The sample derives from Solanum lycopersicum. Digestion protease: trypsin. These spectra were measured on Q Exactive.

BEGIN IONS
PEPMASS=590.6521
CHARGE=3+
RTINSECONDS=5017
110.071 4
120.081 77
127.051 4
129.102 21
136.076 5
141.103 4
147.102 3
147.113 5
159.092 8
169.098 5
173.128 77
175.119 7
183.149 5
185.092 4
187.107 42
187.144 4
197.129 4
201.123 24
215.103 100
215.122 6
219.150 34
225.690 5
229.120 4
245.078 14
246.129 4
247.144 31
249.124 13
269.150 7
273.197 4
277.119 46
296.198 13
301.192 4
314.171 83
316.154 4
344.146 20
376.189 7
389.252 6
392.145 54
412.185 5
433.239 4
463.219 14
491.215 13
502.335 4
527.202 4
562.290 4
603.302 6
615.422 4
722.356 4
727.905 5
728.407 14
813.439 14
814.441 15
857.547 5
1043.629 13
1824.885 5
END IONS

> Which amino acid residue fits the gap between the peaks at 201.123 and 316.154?
Gap 115.031: aspartate (D), residue mass 115.027.

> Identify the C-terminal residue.
K (lysine).

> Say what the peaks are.
  173.128 a2
  201.123 b2
  129.102 y1-18
  1043.629 y8
  159.092 imm. W
  389.252 y3
  147.113 y1
  727.905 y12^2
  857.547 y7
  502.335 y4
  615.422 y5
  316.154 b3

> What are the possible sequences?
  SLDPANEWEIILNKK | very high